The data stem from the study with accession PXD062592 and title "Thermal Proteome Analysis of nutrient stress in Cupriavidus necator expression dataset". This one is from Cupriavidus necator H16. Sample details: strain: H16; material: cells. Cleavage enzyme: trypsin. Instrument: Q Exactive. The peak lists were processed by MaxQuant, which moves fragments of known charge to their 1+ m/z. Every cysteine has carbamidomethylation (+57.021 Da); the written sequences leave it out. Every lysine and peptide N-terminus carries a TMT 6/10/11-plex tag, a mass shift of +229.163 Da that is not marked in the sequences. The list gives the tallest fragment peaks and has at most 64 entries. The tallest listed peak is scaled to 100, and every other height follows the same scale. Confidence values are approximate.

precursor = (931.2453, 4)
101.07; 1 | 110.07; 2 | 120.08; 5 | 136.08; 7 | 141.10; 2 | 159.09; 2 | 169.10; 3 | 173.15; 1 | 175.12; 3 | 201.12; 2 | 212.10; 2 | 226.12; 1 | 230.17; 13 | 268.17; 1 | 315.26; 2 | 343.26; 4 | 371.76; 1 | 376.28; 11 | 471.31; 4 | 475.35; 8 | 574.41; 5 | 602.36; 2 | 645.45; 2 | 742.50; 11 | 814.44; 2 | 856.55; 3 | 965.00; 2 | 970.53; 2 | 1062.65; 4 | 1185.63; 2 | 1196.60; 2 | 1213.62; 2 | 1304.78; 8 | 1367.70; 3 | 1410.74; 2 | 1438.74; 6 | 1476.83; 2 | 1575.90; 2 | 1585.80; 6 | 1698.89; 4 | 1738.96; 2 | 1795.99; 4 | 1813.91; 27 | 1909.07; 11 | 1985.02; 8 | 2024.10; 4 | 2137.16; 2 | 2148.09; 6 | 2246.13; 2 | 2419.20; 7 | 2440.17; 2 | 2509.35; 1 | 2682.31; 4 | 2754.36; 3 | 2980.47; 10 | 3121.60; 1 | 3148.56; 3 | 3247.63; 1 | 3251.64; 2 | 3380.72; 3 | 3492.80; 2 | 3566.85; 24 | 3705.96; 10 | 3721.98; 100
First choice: LQMPDRENPGAFIDIGYVGDIEAINPAVVK and a sodium ion in place of a proton (+21.982 Da), position not fixed by the fragments
Reliability: 90%
Protein match: Acetylglutamate kinase (argB, Q0KF61); Organism: Cupriavidus necator
Peak labels:
376.28: y1
475.35: y2
574.41: y3
645.45: y4
742.50: y5
371.76: y5++
856.55: y6
1476.83: y12
1575.90: y13
1738.96: y14
1795.99: y15
1909.07: y16
2024.10: y17
2137.16: y18
2509.35: y22
3251.64: y28
343.26: b1
471.31: b2
602.36: b3
814.44: b5
970.53: b6
1213.62: b8
1367.70: b10
1438.74: b11
1585.80: b12
1698.89: b13
1813.91: b14
2246.13: b18
2440.17: b20
2682.31: b22
2980.47: b25
3148.56: b27
3247.63: b28
1196.60: b8-NH3
315.26: a1
1185.63: a8
1410.74: a11
3721.98: prec
141.10: int. PA-CO
169.10: int. PA
212.10: int. NP
226.12: int. PGA
268.17: int. PAV
101.07: immonium Q
120.08: immonium F
136.08: immonium Y
230.17: whole tag